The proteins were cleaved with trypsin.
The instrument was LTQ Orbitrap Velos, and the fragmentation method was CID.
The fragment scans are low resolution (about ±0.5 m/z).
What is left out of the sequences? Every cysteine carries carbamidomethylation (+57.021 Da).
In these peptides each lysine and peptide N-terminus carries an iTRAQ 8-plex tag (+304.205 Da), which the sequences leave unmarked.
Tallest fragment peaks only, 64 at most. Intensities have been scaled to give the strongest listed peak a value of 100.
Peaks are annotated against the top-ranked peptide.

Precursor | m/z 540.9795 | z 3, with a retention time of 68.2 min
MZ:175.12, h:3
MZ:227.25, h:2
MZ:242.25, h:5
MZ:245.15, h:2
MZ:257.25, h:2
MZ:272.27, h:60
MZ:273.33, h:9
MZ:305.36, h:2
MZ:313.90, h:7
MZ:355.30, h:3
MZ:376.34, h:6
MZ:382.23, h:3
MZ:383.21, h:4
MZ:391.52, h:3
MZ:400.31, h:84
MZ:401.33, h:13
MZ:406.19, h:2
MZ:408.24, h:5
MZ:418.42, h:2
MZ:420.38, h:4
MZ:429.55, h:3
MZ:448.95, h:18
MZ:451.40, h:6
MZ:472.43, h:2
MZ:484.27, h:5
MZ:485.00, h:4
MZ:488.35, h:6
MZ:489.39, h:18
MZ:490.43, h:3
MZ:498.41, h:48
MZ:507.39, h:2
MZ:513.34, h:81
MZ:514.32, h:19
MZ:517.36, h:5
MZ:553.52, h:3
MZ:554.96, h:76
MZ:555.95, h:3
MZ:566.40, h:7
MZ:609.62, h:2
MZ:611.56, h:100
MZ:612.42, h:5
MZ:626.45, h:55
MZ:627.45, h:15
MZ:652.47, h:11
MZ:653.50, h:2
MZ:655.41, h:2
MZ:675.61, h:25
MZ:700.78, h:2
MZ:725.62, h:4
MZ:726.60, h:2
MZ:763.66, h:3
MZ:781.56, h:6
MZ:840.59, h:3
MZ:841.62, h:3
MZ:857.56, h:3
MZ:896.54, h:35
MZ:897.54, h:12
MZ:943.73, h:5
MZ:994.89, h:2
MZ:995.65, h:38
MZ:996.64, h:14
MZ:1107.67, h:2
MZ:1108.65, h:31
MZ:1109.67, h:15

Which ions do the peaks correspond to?
m/z 175.12: y1
m/z 272.27: y2
m/z 400.31: y3
m/z 513.34: y4
m/z 626.45: y5
m/z 313.90: y5^2
m/z 725.62: y6
m/z 840.59: y7
m/z 376.34: b1
m/z 489.39: b2
m/z 652.47: b3
m/z 781.56: b4
m/z 896.54: b5
m/z 448.95: b5^2
m/z 995.65: b6
m/z 498.41: b6^2
m/z 1108.65: b7
m/z 554.96: b7^2
m/z 611.56: b8^2
m/z 675.61: b9^2
m/z 401.33: y3 13C
m/z 490.43: b2 13C
m/z 514.32: y4 13C
m/z 627.45: y5 13C
m/z 653.50: b3 13C
m/z 726.60: y6 13C
m/z 897.54: b5 13C
m/z 996.64: b6 13C
m/z 1109.67: b7 13C

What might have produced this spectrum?
ALYEDVILQPR
Conf.: 99%

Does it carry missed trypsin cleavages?
No missed sites.

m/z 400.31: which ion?
m/z 400.31 is assigned as y3, that is, the last 3 residues (QPR), charge 1+.

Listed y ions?
y1, y2, y3, y4, y5, y6 and y7.